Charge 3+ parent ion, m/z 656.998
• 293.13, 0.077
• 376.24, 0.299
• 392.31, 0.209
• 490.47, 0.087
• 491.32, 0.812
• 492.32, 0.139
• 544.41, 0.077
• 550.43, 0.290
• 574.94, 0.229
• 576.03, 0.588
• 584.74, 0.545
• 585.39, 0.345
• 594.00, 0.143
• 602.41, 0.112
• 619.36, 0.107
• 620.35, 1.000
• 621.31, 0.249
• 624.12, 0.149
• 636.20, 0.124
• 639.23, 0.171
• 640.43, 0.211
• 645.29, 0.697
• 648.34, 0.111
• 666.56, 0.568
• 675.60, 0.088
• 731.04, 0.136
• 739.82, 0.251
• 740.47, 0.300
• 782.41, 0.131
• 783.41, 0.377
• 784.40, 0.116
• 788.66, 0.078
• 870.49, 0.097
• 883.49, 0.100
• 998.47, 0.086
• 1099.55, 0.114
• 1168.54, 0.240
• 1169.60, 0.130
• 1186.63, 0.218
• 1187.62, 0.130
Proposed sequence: (tmt)-FLEYTDTSYEDK(tmt), 0.99
Molecular formula: C84[13C]8H135N15[15N]2O30
Share of listed intensity explained: 67%
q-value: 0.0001
Precursor neutral mass: 1967.972 Da
Specificity: one end was not made by the enzyme
Order not fixed by the main ion series: F1-L2
Fragment matches: y1 (376.24), y2 (491.32), y3 (620.35), y4 (783.41), y5 (870.49), y10²⁺ (740.47), b2 (490.47), b3 (619.36), b4 (782.41), b5 (883.49), b6 (998.47), b7 (1099.55), b7²⁺ (550.43), b8 (1186.63), b8²⁺ (594.00), b10²⁺ (739.82), b8-H2O (1168.54), b8-H2O²⁺ (584.74), b9-H2O²⁺ (666.56), b10-H2O²⁺ (731.04), b9²⁺ or y9²⁺ (675.60), y2+i (492.32), y3+i (621.31), y4+i (784.40), b8-H2O+i (1169.60)

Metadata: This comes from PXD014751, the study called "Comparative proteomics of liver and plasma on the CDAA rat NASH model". Organism of origin: Rattus norvegicus. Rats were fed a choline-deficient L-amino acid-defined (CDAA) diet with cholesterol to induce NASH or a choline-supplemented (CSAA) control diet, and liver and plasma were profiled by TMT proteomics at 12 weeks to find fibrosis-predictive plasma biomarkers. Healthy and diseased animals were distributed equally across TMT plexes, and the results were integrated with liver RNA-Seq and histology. Recorded for this sample: strain: Han Wistar (RjHan:WI); time: 12 weeks on diet; diet: CDAA and CSAA animals mixed in one TMT plex. The peptides result from digestion with trypsin. Mass spectrometer Orbitrap Fusion Lumos, fragmentation CID. Fragment m/z values are accurate only to about 0.5.